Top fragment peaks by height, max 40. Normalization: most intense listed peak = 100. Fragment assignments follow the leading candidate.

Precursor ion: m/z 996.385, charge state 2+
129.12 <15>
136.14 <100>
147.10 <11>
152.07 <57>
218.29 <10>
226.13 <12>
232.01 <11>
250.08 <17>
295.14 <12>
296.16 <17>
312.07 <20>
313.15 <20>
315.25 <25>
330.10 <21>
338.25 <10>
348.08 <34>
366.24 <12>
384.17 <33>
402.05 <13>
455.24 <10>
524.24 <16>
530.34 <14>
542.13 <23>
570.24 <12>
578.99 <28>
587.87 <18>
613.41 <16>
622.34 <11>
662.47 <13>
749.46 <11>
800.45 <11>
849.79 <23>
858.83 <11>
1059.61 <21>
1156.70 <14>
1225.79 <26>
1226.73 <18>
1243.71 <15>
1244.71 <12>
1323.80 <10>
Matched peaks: 147.10 = y1, 218.29 = y2, 315.25 = y3, 402.05 = b4, 570.24 = b6, 129.12 = y1-H2O, 622.34 = y6-H3PO4, 226.13 = b2-H2O, 587.87 = b12-H3PO4(2+), 384.17 = y4-H3PO4 or b4-H2O, 455.24 = b5-H2O or y5-H3PO4, 524.24 = b10(2+) or b11-H3PO4(2+), 542.13 = a6 or y9-H2O(2+)
Possible peptides:
#1 ENSAAPS(ph)PGRPQS(ph)AS(ph)PAK: 80%
#2 ENS(ph)AAPS(ph)PGRPQS(ph)ASPAK: 10%
#3 ENS(ph)AAPSPGRPQS(ph)AS(ph)PAK: 5%

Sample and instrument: The sample under study is from Mus musculus. The instrument in this experiment was Orbitrap Fusion Lumos. MS2 resolution: low (0.5 m/z tolerance).